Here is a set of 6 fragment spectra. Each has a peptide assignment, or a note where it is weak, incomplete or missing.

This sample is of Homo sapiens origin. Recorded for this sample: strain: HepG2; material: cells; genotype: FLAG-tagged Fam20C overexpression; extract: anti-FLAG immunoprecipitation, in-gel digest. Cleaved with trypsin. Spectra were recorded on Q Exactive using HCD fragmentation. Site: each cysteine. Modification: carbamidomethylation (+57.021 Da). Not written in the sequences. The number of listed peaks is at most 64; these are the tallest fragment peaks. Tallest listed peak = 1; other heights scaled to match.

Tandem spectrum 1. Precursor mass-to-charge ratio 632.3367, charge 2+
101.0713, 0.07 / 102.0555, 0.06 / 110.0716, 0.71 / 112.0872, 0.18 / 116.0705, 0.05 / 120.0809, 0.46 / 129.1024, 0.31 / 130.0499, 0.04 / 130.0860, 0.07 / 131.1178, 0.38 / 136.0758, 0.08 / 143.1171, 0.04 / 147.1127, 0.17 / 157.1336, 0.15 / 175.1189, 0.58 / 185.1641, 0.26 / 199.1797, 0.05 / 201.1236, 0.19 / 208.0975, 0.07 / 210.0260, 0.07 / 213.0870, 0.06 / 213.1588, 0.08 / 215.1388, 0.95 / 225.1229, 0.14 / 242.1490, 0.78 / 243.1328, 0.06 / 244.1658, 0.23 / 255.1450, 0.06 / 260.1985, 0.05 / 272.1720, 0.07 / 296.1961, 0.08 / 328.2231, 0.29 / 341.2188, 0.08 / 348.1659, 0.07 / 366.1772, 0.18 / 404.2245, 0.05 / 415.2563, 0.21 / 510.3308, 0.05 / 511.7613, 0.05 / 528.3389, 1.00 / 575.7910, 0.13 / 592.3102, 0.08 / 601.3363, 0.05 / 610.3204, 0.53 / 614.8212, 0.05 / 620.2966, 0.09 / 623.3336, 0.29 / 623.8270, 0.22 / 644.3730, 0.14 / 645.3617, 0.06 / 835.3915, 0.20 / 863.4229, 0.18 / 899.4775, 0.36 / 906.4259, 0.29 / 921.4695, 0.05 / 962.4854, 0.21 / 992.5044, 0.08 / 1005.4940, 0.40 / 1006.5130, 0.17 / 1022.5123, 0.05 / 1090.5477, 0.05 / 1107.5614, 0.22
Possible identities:
* LQVAGEITTGPR + a sodium ion in place of a proton (+21.982 Da) (site open)	90%
Measured neutral mass: 1262.659 Da
Peaks accounted for: b_2 = 242.1490, y_1 = 175.1189, y_10-NH3 = 1005.4940, y_9-NH3 = 906.4259, p-H2O^2+ = 623.3336, p-NH3^2+ = 623.8270, y_8-NH3 = 835.3915, immonium R-NH3 = 112.0872, b_2-NH3 = 225.1229, y_6 = 644.3730, y_11^2+ = 575.7910, b_6 = 620.2966, b_10 = 992.5044, b_3 = 341.2188, y_2 = 272.1720, immonium Q = 101.0713, y_2-NH3 = 255.1450, y_10^2+ = 511.7613, y_10 = 1022.5123

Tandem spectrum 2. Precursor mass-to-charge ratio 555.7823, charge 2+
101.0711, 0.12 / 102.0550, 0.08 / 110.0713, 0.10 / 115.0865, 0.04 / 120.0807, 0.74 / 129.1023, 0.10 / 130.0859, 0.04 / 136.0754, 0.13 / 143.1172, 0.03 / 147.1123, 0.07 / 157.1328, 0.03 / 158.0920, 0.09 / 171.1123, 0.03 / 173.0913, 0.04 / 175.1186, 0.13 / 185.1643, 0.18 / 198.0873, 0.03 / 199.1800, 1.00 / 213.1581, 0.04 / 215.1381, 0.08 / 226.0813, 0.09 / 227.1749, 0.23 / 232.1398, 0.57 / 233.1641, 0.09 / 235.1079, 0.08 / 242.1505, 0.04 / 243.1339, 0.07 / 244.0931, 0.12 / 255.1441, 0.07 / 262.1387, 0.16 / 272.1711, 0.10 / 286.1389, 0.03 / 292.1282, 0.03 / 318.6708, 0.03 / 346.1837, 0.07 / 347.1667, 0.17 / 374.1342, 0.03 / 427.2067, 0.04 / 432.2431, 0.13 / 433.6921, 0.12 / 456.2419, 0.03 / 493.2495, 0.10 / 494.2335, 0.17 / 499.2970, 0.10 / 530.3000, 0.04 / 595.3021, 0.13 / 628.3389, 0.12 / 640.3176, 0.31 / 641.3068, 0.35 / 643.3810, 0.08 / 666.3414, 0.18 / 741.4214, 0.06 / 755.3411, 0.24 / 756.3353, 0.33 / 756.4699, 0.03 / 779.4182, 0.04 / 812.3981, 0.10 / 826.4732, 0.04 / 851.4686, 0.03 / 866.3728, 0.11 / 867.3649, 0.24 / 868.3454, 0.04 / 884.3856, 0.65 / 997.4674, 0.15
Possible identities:
* LLQDFFN(+0.98)GR	98%
Calculated monoisotopic mass: 1109.5506 Da | Precursor error: -0.5 ppm | Measured neutral mass: 1109.550 Da
Peaks accounted for: a_2 = 199.1800, immonium F = 120.0807, y_7 = 884.3856, y_2 = 232.1398, y_5 = 641.3068, y_6 = 756.3353, y_7-NH3 = 867.3649, b_2 = 227.1749, y_4 = 494.2335, y_3 = 347.1667, y_8 = 997.4674, y_1 = 175.1186, int(QD) = 244.0931, y_7-H2O^2+ = 433.6921, immonium Q = 101.0711, y_7-H2O = 866.3728, y_1-NH3 = 158.0920, int(LQ) = 242.1505

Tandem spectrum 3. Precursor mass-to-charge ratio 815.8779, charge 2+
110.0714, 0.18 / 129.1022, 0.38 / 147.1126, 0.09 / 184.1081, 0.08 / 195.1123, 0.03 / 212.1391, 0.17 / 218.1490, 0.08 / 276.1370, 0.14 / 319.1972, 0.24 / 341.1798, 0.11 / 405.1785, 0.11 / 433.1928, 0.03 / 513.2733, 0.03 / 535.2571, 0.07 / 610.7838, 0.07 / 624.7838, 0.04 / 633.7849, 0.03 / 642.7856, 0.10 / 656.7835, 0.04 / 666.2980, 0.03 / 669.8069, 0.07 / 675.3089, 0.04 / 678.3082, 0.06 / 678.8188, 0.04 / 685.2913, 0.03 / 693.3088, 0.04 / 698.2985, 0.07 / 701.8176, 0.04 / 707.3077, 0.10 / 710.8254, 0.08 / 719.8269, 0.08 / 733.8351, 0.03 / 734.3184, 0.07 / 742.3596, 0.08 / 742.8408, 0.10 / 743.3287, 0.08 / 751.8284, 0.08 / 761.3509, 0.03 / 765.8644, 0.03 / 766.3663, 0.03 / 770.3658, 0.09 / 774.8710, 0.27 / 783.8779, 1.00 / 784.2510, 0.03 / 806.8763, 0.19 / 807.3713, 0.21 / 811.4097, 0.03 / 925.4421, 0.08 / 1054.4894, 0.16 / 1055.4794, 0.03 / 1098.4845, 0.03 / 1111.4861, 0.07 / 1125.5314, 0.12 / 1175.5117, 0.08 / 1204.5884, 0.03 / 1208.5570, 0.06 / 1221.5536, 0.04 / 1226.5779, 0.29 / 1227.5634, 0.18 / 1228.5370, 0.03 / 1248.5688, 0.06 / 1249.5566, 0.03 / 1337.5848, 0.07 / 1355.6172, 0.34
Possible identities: none found
Measured neutral mass: 1629.741 Da

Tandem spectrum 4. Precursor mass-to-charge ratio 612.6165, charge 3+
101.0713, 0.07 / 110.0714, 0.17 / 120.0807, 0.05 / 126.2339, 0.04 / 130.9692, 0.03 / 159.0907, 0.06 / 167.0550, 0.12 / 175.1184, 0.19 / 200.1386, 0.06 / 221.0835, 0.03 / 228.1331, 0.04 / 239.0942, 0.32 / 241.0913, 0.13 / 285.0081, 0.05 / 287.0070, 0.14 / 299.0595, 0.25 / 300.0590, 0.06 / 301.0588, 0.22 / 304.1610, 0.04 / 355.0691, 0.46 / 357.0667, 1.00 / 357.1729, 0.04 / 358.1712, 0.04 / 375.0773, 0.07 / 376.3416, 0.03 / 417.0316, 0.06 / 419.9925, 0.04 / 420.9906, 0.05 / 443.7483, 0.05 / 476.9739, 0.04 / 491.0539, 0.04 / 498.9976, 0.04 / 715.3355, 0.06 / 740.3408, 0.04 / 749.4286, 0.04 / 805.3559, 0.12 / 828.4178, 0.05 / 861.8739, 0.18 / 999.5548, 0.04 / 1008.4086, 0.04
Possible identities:
* INEMVHFDLPGQEER and a sodium ion in place of a proton (+21.982 Da), position not fixed by the fragments	90%
Measured neutral mass: 1834.828 Da
Peaks accounted for: y_1 = 175.1184, y_14^2+ = 861.8739, immonium H = 110.0714, immonium Q = 101.0713, y_6 = 715.3355, a_2 = 200.1386, y_7 = 828.4178, immonium F = 120.0807, b_8 = 1008.4086, b_2 = 228.1331, y_2 = 304.1610, y_6^2+ = 358.1712, y_12^2+ = 740.3408, b_3 = 357.1729

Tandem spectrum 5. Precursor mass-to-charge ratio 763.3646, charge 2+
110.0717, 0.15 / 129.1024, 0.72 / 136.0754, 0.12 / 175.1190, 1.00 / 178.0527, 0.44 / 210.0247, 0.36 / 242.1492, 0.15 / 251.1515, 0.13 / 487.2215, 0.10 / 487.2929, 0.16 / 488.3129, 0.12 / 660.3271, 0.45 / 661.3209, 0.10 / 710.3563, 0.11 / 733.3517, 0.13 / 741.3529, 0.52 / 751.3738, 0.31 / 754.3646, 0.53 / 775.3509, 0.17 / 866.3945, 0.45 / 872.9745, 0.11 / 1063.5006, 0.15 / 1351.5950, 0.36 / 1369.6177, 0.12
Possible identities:
* IQFKPDDGTTPER, carrying a sodium ion in place of a proton (+21.982 Da) at an undetermined site	40%
Measured neutral mass: 1524.715 Da
Peaks accounted for: y_1 = 175.1190, p-H2O^2+ = 754.3646, b_7 = 866.3945, y_6 = 660.3271, b_12 = 1351.5950, b_6 = 751.3738, y_7 = 775.3509, b_2 = 242.1492, b_6-H2O = 733.3517

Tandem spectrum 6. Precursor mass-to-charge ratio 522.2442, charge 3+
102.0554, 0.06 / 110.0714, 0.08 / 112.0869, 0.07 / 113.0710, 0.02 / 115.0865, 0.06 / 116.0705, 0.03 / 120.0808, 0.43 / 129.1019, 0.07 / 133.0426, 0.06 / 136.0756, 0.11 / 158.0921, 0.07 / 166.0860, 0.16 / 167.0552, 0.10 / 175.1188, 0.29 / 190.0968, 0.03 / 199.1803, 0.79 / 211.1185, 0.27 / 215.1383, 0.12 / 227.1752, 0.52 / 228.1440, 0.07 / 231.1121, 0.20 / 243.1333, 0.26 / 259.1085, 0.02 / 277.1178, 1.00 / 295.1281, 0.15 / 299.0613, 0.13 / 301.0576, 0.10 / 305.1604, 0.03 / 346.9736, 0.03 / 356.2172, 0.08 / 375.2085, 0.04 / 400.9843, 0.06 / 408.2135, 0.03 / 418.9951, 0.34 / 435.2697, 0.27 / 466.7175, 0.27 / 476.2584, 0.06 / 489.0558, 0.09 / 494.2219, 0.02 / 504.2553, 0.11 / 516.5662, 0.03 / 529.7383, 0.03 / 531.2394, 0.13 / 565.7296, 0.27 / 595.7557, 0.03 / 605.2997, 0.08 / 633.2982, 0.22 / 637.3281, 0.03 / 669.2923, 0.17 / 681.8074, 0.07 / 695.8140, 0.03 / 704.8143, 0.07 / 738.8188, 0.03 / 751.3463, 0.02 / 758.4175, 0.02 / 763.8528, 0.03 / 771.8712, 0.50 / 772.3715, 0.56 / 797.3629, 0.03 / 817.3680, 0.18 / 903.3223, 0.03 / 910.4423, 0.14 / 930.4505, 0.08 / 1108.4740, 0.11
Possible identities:
* ARFEELCSDLFR and a sodium ion in place of a proton (+21.982 Da), position not fixed by the fragments	90%
Measured neutral mass: 1563.711 Da
Peaks accounted for: immonium F = 120.0808, y_1 = 175.1188, b_2-NH3 = 211.1185, b_9^2+ = 565.7296, y_3 = 435.2697, y_10^2+ = 669.2923, y_7 = 910.4423, y_8^2+ = 531.2394, b_4 = 504.2553, immonium R-NH3 = 112.0869, b_2 = 228.1440, y_1-NH3 = 158.0921, a_4 = 476.2584, immonium C(cam) = 133.0426, immonium E = 102.0554, b_3 = 375.2085, y_2-NH3 = 305.1604, b_11^2+ = 695.8140, p-NH3^3+ = 516.5662, y_5 = 637.3281, y_9^2+ = 595.7557, y_6 = 797.3629